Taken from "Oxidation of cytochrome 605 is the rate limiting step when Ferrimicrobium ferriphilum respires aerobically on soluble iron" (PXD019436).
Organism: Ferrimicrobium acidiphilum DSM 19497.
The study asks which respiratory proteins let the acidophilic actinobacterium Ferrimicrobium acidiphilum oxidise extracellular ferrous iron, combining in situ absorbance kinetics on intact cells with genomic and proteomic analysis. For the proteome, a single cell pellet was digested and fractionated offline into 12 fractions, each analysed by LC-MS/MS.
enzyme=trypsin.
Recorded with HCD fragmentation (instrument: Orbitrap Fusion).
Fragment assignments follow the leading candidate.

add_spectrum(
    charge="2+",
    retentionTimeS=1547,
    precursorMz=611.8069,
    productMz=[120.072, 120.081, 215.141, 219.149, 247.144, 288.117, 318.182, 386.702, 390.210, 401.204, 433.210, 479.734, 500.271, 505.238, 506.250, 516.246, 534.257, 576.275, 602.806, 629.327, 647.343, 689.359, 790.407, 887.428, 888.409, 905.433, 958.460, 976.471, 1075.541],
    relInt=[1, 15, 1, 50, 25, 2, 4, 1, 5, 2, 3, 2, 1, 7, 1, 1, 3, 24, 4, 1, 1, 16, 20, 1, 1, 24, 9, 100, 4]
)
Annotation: y3+ +NTR 390.210; y4+ +D 505.238; y5+ +A 576.275; y6+ +L 689.359; y7+ +T 790.407; y8+ +D 905.433; y9+ +A 976.471; y10+ +V 1075.541; b2+ +FV 247.144; b3+ +A 318.182; b4+ +D 433.210; b5+ +T 534.257; b6+ +L 647.343; y7-H2O++ 386.702; y8-H2O+ 887.428; y8-NH3+ 888.409; y9-H2O+ 958.460; y9-H2O++ 479.734; b5-H2O+ 516.246; b6-H2O+ 629.327; a2+ 219.149; p-H2O++ 602.806; internal-TL 215.141; internal-ADT 288.117; internal-ADTL 401.204; F immonium 120.081
Top hit: FVADTLADNTR (firm, 99%)
Modifications: none | Calculated monoisotopic mass: 1221.5990 Da | Explained intensity: 99% | Backbone bonds with an ion: 8 of 10 | Protein match: Acetyltransferase Pat (FEAC_21050, A0A0D8FS62) | Position in protein: 135-145 | Species: Ferrimicrobium acidiphilum | Observed mass: 1221.599 Da | Residues whose order the peaks leave open: N9-R11